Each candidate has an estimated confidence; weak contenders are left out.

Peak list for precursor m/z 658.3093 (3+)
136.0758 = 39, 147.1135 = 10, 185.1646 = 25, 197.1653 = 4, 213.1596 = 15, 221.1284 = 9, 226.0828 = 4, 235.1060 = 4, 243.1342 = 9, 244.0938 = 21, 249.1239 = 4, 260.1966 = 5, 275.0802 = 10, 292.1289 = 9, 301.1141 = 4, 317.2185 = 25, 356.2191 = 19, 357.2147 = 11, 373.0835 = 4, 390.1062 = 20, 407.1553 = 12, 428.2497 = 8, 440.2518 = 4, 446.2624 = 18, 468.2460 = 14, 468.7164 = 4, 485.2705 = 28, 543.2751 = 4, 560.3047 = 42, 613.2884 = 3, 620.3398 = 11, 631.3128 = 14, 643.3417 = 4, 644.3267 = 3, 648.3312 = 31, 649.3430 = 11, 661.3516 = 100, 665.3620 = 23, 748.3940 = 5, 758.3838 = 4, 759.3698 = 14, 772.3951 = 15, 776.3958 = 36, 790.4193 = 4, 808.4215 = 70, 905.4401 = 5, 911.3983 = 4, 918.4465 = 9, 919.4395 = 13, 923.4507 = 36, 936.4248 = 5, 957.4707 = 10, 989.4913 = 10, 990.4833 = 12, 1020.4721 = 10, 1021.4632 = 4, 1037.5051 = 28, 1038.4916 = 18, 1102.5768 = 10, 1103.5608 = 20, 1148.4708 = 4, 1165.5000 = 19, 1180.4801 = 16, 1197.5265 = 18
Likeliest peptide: KINQYQC[Carbamidomethyl]DDFTNEGLK, probability 99%
Calculated monoisotopic mass: 1971.8996 Da
Share of listed intensity explained: 51%
Bonds covered: 9 of 15
Protein's organism: Helicobacter pylori
Residues the ladder does not order: K1-C7
Fragment matches:
y6 661.3516
y7 808.4215
y5 560.3047
Y immonium 136.0758
y8 923.4507
y3 317.2185
NE internal 244.0938
b9 1165.5000
y9 1038.4916
y4 446.2624
y10-H2O 1180.4801
y9-H2O 1020.4721
y1 147.1135
QY internal 292.1289
FT-CO internal 221.1284
y4-H2O 428.2497
y8-H2O 905.4401
y2 260.1966
NE-H2O internal 226.0828
y5-NH3 543.2751
NEG internal 301.1141
y9-NH3 1021.4632
b9-NH3 1148.4708
y7-H2O 790.4193
b6-NH3 758.3838
FT internal 249.1239
y6-H2O 643.3417
y6-NH3 644.3267

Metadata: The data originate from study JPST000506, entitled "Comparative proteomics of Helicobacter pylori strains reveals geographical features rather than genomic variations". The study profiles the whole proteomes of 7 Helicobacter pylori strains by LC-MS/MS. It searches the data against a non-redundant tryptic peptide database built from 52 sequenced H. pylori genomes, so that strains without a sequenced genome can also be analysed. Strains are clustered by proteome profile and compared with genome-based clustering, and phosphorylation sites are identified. Conditions of this sample: organism: Helicobacter pylori. Proteins were cut into peptides with trypsin.